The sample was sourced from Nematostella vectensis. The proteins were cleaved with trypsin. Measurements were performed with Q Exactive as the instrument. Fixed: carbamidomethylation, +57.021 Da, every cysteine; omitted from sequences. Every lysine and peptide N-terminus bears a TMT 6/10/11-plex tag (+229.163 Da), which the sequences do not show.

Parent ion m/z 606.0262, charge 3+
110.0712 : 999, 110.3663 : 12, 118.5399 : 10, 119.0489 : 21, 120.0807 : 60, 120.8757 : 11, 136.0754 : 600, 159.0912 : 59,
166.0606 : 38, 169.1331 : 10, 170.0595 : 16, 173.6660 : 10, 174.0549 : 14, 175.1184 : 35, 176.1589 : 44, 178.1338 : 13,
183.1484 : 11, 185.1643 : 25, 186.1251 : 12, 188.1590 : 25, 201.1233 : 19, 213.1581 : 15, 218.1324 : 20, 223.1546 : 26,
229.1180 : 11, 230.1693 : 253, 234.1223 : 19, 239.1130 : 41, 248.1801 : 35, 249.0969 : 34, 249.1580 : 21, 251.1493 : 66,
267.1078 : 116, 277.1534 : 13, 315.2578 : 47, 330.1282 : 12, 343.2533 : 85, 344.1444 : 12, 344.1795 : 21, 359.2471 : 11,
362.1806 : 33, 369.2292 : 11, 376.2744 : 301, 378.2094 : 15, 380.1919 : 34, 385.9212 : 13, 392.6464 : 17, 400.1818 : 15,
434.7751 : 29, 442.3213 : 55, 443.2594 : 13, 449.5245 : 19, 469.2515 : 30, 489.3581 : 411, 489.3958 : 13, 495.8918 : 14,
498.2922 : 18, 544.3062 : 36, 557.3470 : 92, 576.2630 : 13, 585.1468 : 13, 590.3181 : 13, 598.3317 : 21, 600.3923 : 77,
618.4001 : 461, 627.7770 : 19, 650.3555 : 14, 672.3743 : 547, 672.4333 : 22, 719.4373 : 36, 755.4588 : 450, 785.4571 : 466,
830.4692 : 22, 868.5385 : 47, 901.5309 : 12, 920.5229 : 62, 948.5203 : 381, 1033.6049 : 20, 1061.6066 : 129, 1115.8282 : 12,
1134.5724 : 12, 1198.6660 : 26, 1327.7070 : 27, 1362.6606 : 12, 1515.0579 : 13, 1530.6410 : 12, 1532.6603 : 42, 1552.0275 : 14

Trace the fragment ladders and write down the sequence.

For the precursor at m/z 606.0262 in charge state 3+, the neutral mass is 1815.057 Da.

Stepping through the y ions from the C-terminus, beginning from water plus a proton (19.018):
y1 376.2744: +357.2566 = K(+229.16)
y2 489.3581: +113.0837 = L/I
y3 618.4001: +129.0420 = E
y4 755.4588: +137.0587 = H
y5 868.5385: +113.0797 = L/I
MH+ exceeds the last y ion by 947.53, corresponding to an unresolved gap

Stepping through the b ions from the N-terminus, beginning from a proton (1.007):
b1 343.2533: +342.2460 = L/I with the terminal +229.16
b2 442.3213: +99.0680 = V
b3 557.3470: +115.0257 = D
b4 672.3743: +115.0273 = D
b5 785.4571: +113.0828 = L/I
b6 948.5203: +163.0632 = Y
b7 1061.6066: +113.0863 = L/I
b8 1198.6660: +137.0594 = H
b9 1327.7070: +129.0410 = E
Delta (MH+ - H2O - last b): 470.35 = possibly K(+229.16) + L/I (order not shown)

The match is the peptide LVDDLYLHELK. Its calculated mass is 1815.055 Da. The masses do not tell L from I, so that choice is not read from the ladders.

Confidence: firm
Ion assignments: imm(H) at 110.0712, imm(Y) at 136.0754, b4 at 672.3743, b5 at 785.4571, y3 at 618.4001, y4 at 755.4588, y2 at 489.3581, b6 at 948.5203, y1 at 376.2744, cleaved tag at 230.1693, b7 at 1061.6066, int HE at 267.1078, b3 at 557.3470, b1 at 343.2533, y3-H2O at 600.3923, int LH at 251.1493, a6 at 920.5229, b2 at 442.3213, y5 at 868.5385, a1 at 315.2578, int HE-CO at 239.1130, int HE-H2O at 249.0969, int LHE at 380.1919, int LHE-H2O at 362.1806, y5++ at 434.7751, b9 at 1327.7070, b8 at 1198.6660, int LH-CO at 223.1546, int LY-CO at 249.1580, a7 at 1033.6049, int DL-CO at 201.1233, int LY at 277.1534, int VDD at 330.1282, int DDL at 344.1444, int DL at 229.1180, y4-H2O++ at 369.2292, y1-NH3 at 359.2471